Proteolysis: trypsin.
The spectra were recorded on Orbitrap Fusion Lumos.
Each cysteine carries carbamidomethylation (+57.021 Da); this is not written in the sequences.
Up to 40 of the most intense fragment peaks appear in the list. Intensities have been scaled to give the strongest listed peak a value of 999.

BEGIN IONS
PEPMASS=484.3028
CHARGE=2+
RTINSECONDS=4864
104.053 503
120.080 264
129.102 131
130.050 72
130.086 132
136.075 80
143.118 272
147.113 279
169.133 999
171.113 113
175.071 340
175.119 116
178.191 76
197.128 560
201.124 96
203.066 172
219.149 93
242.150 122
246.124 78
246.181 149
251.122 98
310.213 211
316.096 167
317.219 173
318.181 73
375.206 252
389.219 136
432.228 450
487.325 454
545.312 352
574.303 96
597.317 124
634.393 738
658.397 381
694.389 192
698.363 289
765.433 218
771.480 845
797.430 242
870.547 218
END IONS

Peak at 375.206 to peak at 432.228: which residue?
Observed 57.022, residue mass 57.021, matched to glycine (G).

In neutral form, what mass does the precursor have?
Multiplying (m/z − 1.00728) by 2 gives a neutral mass of 966.591 Da.

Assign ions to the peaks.
m/z 147.113: y1+
m/z 375.206: y3+
m/z 432.228: y4+
m/z 545.312: y5+
m/z 658.397: y6+
m/z 771.480: y7+
m/z 870.547: y8+
m/z 197.128: b2+
m/z 310.213: b3+
m/z 129.102: y1-H2O+
m/z 130.086: y1-NH3+
m/z 169.133: a2+
m/z 143.118: int LG-CO
m/z 171.113: int LG
m/z 104.053: imm M

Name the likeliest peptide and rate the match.
PVIILGPMK [99%]

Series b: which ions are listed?
b2 and b3.